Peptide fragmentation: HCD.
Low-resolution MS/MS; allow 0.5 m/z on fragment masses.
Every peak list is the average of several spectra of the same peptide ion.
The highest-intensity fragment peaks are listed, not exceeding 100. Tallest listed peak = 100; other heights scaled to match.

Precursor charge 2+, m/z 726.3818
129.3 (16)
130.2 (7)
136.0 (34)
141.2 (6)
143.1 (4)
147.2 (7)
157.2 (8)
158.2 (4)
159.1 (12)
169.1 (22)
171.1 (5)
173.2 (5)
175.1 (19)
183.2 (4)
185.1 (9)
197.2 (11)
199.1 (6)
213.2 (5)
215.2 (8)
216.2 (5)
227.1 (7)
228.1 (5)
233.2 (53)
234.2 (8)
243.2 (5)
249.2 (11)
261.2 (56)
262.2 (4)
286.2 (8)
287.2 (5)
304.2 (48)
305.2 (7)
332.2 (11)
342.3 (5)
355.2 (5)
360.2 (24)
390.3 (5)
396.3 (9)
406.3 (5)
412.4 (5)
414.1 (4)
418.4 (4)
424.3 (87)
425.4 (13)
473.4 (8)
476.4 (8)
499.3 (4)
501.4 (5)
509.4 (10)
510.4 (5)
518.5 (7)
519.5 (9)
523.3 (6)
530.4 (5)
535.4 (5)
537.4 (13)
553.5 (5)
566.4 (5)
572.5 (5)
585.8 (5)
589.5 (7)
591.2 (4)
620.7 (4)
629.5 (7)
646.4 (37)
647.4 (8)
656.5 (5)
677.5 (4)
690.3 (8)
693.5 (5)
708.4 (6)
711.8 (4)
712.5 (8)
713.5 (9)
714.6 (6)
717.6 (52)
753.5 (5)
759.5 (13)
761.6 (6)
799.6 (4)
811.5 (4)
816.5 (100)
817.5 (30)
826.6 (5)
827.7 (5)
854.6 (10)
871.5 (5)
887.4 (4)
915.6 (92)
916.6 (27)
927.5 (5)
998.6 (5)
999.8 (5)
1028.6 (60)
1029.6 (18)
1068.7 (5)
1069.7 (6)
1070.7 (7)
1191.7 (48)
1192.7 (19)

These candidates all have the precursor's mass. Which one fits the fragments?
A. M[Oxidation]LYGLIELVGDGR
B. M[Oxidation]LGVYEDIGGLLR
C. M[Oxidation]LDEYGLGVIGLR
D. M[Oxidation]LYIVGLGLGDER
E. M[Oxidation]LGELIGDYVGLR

It is D, M[Oxidation]LYIVGLGLGDER.

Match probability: 99%
Annotated peaks: imm Y = 136.0, y1-18 = 157.2, y1 = 175.1, a2 = 233.2, b2-18 = 243.2, b2 = 261.2, y2-18 = 286.2, y2 = 304.2, a3 = 396.3, b3-18 = 406.3, b3 = 424.3, b3 M+1 = 425.4, y4 = 476.4, a4 = 509.4, b4-18 = 519.5, b4 = 537.4, y5-17 = 572.5, y5 = 589.5, y6-17 = 629.5, y6 = 646.4, y6 M+1 = 647.4, b6 = 693.5, p-18^2 = 717.6, y7 = 759.5, y8 = 816.5, y8 M+1 = 817.5, y9 = 915.6, y9 M+1 = 916.6, y10 = 1028.6, y10 M+1 = 1029.6, y11 = 1191.7, y11 M+1 = 1192.7